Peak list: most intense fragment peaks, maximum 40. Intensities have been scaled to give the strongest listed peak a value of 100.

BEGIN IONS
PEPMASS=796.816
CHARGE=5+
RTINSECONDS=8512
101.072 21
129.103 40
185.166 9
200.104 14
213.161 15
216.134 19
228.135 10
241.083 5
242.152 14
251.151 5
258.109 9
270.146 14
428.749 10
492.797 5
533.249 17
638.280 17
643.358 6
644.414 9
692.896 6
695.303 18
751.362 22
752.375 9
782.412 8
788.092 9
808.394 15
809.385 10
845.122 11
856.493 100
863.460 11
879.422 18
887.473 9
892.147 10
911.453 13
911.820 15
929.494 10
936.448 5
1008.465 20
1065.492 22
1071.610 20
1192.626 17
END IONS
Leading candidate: LHEEEIQE(+57.02)LQAQIQEQHVQIDVDVSKPDLTAALR - doubtful or LHEEE(+57.02)IQELQAQIQEQHVQIDVDVSKPDLTAALR - doubtful or LHEE(+57.02)EIQELQAQIQEQHVQIDVDVSKPDLTAALR - doubtful or LHE(+57.02)EEIQELQAQIQEQHVQIDVDVSKPDLTAALR - doubtful
The peaks do not settle the modification site.
Observed mass: 3979.044 Da
Assigned peaks, taking the likeliest candidate: 101.07 is imm(Q); 200.10 is internal QA; 216.13 is internal SK; 228.14 is internal VQ; 242.15 is internal IQ; 251.15 is b2; 258.11 is internal QE; 428.75 is y8++; 492.80 is y9++; 533.25 is b8++; 638.28 is b5; 643.36 is y12++; 644.41 is y6; 692.90 is y13++; 751.36 is b6; 788.09 is y21+++; 856.49 is y8; 879.42 is b7; 892.15 is y24+++; 1065.49 is b8; 1071.61 is y10

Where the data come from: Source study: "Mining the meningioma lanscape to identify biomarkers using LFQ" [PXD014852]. Sample origin: Homo sapiens. Sample conditions: material: brain tumor tissue; clinical group: meningioma. The protease used was trypsin. The mass spectrometer used was Q Exactive, with HCD as the fragmentation method.